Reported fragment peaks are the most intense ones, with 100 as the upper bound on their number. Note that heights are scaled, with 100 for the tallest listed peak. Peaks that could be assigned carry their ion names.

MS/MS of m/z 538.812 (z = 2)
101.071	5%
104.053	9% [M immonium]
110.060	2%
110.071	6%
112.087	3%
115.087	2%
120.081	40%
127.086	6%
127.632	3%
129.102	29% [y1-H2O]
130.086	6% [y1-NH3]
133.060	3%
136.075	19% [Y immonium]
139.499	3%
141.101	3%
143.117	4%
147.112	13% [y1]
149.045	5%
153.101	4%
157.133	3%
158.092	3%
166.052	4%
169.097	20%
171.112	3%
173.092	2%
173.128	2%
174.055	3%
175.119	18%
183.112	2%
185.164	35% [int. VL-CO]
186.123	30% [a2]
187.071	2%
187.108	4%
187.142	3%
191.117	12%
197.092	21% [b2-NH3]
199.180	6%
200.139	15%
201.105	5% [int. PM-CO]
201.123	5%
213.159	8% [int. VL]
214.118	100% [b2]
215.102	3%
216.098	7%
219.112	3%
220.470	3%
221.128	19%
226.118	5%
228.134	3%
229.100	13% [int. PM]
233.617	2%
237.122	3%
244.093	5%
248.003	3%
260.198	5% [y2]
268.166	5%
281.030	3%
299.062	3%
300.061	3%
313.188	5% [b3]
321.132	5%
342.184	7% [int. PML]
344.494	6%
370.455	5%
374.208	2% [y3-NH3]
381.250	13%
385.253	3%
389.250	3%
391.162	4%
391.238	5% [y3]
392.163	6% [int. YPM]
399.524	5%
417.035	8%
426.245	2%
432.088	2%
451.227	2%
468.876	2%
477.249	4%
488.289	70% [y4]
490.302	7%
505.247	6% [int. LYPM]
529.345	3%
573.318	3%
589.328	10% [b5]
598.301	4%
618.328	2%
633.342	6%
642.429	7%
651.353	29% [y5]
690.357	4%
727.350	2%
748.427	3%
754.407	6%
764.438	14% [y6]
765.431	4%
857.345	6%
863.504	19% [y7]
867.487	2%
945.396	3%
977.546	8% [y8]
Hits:
1. VNVLYPMLK, probability 0.99
Modified residues: none
Intensity explained: 55%
Backbone bonds with an ion: 8 of 8
Protein: Glycerol-3-phosphate acyltransferase (plsB, P58130)
Protein positions: 642-650
Order not fixed by the main ion series: none

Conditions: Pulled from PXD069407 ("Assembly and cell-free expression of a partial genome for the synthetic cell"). Digested with trypsin. Analysis was carried out on Q Exactive.